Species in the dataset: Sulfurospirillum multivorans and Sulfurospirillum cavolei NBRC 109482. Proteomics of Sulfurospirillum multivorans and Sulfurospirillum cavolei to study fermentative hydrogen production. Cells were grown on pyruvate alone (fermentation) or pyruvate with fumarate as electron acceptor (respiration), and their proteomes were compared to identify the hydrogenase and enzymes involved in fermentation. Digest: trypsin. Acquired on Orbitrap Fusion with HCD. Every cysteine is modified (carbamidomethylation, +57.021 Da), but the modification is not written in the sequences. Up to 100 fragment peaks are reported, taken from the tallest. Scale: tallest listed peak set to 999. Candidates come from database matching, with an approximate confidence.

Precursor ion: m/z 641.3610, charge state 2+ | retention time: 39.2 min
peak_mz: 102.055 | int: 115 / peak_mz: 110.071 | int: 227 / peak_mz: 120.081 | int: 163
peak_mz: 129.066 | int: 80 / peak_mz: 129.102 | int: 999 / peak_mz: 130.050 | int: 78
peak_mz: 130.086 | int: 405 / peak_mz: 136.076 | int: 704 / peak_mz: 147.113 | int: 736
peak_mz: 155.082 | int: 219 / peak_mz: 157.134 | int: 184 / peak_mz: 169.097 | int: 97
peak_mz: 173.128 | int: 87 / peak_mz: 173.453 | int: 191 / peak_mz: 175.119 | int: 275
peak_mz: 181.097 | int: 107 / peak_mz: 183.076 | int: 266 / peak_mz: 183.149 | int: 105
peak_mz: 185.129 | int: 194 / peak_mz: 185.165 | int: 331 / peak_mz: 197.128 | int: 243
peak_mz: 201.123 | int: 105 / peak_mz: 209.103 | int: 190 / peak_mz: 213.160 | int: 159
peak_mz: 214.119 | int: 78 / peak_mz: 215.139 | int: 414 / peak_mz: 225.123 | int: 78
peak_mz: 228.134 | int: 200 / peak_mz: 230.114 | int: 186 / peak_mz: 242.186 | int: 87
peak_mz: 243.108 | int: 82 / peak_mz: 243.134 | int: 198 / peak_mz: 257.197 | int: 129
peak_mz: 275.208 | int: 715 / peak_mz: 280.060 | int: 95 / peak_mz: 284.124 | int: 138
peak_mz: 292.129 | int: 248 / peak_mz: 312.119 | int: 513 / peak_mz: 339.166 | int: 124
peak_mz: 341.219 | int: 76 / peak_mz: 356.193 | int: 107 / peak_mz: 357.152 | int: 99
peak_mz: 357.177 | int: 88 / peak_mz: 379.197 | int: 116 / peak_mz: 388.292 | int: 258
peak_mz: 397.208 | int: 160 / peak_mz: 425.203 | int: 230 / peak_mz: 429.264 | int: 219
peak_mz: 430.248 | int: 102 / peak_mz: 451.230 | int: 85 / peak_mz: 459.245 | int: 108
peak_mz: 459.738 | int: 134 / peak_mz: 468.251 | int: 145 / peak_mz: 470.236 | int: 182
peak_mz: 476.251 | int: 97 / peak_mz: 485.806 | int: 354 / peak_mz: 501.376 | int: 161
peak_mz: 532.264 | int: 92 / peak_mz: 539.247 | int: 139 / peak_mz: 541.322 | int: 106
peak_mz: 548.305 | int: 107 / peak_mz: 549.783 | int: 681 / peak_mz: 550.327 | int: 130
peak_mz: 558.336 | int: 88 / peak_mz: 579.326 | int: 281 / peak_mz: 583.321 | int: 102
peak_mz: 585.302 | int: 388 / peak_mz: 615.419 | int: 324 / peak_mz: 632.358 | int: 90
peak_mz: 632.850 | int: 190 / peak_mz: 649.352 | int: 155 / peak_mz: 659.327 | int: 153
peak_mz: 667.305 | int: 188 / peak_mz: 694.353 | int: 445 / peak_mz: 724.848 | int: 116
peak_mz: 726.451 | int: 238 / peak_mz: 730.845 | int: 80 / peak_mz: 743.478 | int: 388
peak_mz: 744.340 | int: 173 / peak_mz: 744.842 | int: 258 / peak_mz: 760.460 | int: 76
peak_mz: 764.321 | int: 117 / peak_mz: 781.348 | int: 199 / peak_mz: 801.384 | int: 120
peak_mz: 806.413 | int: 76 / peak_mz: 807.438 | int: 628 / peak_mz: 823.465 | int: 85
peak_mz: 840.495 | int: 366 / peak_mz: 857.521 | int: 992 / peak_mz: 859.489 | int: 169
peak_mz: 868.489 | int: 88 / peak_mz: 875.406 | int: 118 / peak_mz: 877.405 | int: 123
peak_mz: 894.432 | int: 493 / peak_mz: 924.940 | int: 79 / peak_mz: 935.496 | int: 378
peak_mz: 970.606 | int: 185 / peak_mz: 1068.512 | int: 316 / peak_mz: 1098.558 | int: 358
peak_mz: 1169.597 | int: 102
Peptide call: (-17.03)-QAELNQNLIKK (99%)
Molecular formula: C56H96N16O18
Theoretical neutral mass: 1280.7089 Da
Share of listed intensity explained: 47%
Backbone bonds with an ion: 9 of 10
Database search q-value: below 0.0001
From protein: Peptidyl-prolyl cis-trans isomerase (SMUL_2042, A0AA86APA5)
Observed mass: 1280.707 Da
Assigned peaks:
| m/z | ion |
|---|---|
| 102.06 | E immonium |
| 129.10 | y1-H2O |
| 130.09 | y1-NH3 |
| 147.11 | y1 |
| 155.08 | a2 |
| 183.08 | b2 |
| 257.20 | y2-H2O |
| 275.21 | y2 |
| 284.12 | a3 |
| 312.12 | b3 |
| 339.17 | int(ELN-H2O) |
| 341.22 | int(NLI) |
| 356.19 | int(LNQ) |
| 357.15 | int(NQN) |
| 357.18 | int(ELN) |
| 388.29 | y3 |
| 397.21 | a4 |
| 425.20 | b4 |
| 429.26 | y7²⁺ |
| 470.24 | int(LNQN) |
| 485.81 | y8²⁺ |
| 501.38 | y4 |
| 539.25 | b5 |
| 541.32 | y9-H2O²⁺ |
| 550.33 | y9²⁺ |
| 615.42 | y5 |
| 632.36 | parent-H2O²⁺ |
| 632.85 | parent-NH3²⁺ |
| 667.31 | b6 |
| 726.45 | y6-NH3 |
| 743.48 | y6 |
| 764.32 | b7-NH3 |
| 781.35 | b7 |
| 840.50 | y7-NH3 |
| 857.52 | y7 |
| 877.41 | b8-NH3 |
| 894.43 | b8 |
| 970.61 | y8 |
Probable co-eluting peptide: LAYQIDKFER [z=2] - y1 175.12, b2 185.13, y3 451.23, b4 476.25, y4 579.33, y5 694.35, y6 807.44, y7 935.50, y8 1098.56, y9 1169.60